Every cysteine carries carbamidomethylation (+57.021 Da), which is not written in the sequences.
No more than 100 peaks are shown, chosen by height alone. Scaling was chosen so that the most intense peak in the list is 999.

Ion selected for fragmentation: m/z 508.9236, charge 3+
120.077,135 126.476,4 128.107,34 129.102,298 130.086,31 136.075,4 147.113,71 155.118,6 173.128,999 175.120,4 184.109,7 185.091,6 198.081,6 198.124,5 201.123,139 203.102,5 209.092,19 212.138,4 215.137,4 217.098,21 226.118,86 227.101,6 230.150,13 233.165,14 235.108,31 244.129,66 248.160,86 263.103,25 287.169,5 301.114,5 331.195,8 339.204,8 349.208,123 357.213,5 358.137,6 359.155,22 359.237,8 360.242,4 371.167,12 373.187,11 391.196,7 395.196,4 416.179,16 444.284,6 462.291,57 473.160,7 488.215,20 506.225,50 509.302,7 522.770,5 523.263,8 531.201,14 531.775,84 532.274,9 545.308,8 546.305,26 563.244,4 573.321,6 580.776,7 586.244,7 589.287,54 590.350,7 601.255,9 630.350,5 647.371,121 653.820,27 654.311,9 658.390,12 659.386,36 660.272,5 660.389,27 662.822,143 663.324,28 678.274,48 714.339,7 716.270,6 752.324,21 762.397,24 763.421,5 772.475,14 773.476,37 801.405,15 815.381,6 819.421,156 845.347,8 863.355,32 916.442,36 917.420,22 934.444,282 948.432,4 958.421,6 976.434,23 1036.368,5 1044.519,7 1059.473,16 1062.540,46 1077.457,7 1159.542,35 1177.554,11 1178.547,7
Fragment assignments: 129.10 y1-H2O | 130.09 y1-NH3 | 147.11 y1 | 173.13 a2 | 185.09 int TT-H2O | 201.12 b2 | 203.10 int TT | 215.14 int IT | 230.15 y2-H2O | 235.11 int FD-CO | 244.13 int DK | 248.16 y2 | 263.10 int FD | 301.11 int DGQ | 331.20 y3-H2O | 349.21 y3 | 358.14 int GDGQ | 359.16 int DKD | 373.19 y7-NH3^2 | 391.20 int FDK | 416.18 int DKDG | 444.28 y4-H2O | 462.29 y4 | 506.23 int FDKD | 522.77 y10-H2O^2 | 523.26 y10-NH3^2 | 531.78 y10^2 | 532.27 y10^2 isotope | 573.32 y5-NH3 | 580.78 y11-NH3^2 | 589.29 y11^2 | 590.35 y5 | 630.35 y6-NH3 | 647.37 y6 | 653.82 y12-H2O^2 | 654.31 y12-NH3^2 | 662.82 y12^2 | 663.32 y12^2 isotope | 762.40 y7 | 801.41 y8-H2O | 819.42 y8 | 916.44 y9-H2O | 917.42 y9-NH3 | 934.44 y9 | 1062.54 y10
Ranking: {"SLFDKDGDGQITTK": "99%"}
Modified residues: none; Chemical formula: C65H105N17O25; Theoretical neutral mass: 1523.7468 Da; Intensity explained: 78%; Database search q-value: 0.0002; Organism: Sordaria macrospora; Measured neutral mass: 1523.749 Da; Specificity: one end was not made by the enzyme; Residues the ladder does not order: S1-L2

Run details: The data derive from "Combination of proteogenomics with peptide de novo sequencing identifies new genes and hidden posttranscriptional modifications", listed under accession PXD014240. The sample derives from Sordaria macrospora. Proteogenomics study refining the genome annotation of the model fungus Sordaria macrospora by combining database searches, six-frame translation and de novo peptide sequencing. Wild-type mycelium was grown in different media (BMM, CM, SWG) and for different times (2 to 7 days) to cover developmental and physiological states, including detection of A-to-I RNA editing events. Recorded for this sample: strain: R19027 (wild type); genotype: wild type; genome: PRJNA391581; material: mycelium; time: 7 days; medium: BMM liquid medium; method: trypsin digestion, pH 8. Proteins were cut into peptides with trypsin.